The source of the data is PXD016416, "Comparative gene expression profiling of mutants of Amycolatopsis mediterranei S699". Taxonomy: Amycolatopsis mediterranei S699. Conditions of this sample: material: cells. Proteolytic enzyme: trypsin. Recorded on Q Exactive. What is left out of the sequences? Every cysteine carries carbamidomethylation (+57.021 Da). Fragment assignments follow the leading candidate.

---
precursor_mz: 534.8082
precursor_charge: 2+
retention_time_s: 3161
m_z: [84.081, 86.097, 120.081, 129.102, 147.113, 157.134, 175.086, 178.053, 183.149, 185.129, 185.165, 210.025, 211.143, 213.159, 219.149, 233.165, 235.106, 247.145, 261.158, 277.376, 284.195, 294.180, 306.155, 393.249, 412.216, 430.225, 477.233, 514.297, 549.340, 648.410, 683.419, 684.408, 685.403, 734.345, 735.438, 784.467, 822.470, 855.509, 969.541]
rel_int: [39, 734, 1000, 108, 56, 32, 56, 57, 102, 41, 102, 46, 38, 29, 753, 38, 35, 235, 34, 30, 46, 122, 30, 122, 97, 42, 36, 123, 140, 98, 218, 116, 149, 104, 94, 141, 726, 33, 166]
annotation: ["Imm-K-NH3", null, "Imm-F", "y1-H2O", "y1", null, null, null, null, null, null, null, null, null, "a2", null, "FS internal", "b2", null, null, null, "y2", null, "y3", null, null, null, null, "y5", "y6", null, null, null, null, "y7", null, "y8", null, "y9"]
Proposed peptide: VFSSVGVVFK
Estimated confidence: confident
Modifications: none
Elemental formula: C52H81N11O13
Calculated monoisotopic mass: 1067.6015 Da
Explained intensity: 60%
Bonds covered: 8 of 9
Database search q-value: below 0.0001
Protein: Putative regulatory protein FmdB zinc ribbon domain-containing protein (RAM_42695, A0A9R0UDJ6)
Position in protein: 39-48
Observed mass: 1067.602 Da